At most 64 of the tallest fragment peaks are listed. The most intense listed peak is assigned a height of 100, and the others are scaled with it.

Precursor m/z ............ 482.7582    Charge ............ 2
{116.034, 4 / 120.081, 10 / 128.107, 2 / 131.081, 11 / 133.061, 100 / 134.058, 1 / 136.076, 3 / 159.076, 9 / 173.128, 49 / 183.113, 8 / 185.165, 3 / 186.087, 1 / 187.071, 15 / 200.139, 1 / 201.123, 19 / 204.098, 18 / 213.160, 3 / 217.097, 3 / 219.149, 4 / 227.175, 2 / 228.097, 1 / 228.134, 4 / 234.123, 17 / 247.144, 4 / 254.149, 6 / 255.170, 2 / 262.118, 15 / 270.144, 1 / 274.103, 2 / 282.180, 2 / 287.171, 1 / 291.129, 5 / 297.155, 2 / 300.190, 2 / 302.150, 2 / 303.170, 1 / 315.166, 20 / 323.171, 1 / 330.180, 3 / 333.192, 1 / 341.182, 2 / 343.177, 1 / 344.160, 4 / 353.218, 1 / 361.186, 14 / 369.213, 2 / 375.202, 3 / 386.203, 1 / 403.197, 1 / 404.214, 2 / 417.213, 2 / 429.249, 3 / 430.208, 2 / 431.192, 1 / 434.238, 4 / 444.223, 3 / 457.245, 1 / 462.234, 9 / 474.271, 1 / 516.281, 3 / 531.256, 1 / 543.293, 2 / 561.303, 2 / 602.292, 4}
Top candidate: SLNFVLSAN (firm, 99%)
Modified residues: none
Chemical formula: C43H69N11O14
Theoretical neutral mass: 963.5025 Da
Precursor mass error: -0.7 ppm
Matched intensity: 86%
Backbone bonds with an ion: 7 of 8
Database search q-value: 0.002
Measured neutral mass: 963.502 Da
Specificity: one end was not made by the enzyme
Residues whose order the peaks leave open: S1-L2
Peak annotations: 133.06 is y1, 173.13 is a2, 315.17 is b3, 201.12 is b2, 204.10 is y2, 234.12 is internal-NF-CO, 262.12 is internal-NF, 187.07 is y2-NH3, 361.19 is internal-NFV, 131.08 is internal-SA-CO, 120.08 is Imm-F, 159.08 is internal-SA, 462.23 is b4, 183.11 is b2-H2O, 291.13 is y3, 434.24 is a4, 116.03 is y1-NH3, 219.15 is internal-FV-CO, 247.14 is internal-FV, 228.13 is internal-LN, 185.17 is internal-VL-CO, 444.22 is b4-H2O, 213.16 is internal-VL, 375.20 is internal-LNF, 297.16 is b3-H2O, 404.21 is y4, 274.10 is y3-NH3, 282.18 is internal-VLS-H2O, 300.19 is internal-VLS, 543.29 is b5-H2O, 561.30 is b5, 287.17 is a3, 200.14 is internal-LN-CO, 186.09 is y2-H2O, 474.27 is internal-LNFV, 386.20 is y4-H2O

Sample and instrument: Source species: Mus musculus. Proteolytic enzyme: trypsin. Run on Q Exactive.